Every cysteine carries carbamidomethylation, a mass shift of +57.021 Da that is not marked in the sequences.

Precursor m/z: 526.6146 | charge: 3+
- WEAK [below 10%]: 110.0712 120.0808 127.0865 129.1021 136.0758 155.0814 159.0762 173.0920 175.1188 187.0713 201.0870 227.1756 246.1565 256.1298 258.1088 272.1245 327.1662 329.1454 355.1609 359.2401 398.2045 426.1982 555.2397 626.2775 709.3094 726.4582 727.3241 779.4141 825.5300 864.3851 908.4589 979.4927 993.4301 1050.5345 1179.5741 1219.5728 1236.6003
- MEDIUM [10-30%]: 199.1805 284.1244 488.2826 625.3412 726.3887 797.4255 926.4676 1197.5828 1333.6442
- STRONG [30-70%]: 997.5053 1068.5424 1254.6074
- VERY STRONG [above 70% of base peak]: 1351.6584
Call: ILPGEAAEATHELAR
Reliability: 0.99
Modified residues: none | Calculated monoisotopic mass: 1576.8209 Da | Precursor error: +0.7 ppm | Intensity explained: 95% | Bond coverage: 13 of 14 | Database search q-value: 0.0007 | Residues whose order the peaks leave open: none
Peaks accounted for:
- imm. H, 110.0712
- internal PG-CO, 127.0865
- internal PG, 155.0814
- internal GE-CO, 159.0762
- internal AT, 173.0920
- y1+, 175.1188
- internal GE, 187.0713
- a2+, 199.1805
- internal EA, 201.0870
- b2+, 227.1756
- y2+, 246.1565
- internal GEA, 258.1088
- internal EAA, 272.1245
- internal PGE, 284.1244
- internal GEAA, 329.1454
- internal PGEA, 355.1609
- y3+, 359.2401
- internal PGEAA, 426.1982
- y4+, 488.2826
- internal PGEAAE, 555.2397
- y5+, 625.3412
- y6+, 726.3887
- y7-H2O+, 779.4141
- y7+, 797.4255
- y8-H2O+, 908.4589
- y8+, 926.4676
- y9-H2O+, 979.4927
- y9+, 997.5053
- y10-H2O+, 1050.5345
- y10+, 1068.5424
- y11-H2O+, 1179.5741
- y11+, 1197.5828
- y12-H2O+, 1236.6003
- y12+, 1254.6074
- y13-H2O+, 1333.6442
- y13+, 1351.6584

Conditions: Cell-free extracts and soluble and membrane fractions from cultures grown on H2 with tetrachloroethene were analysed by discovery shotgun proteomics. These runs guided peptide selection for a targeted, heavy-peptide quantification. The proteins had been digested by trypsin. MS used: Orbitrap Exploris 480.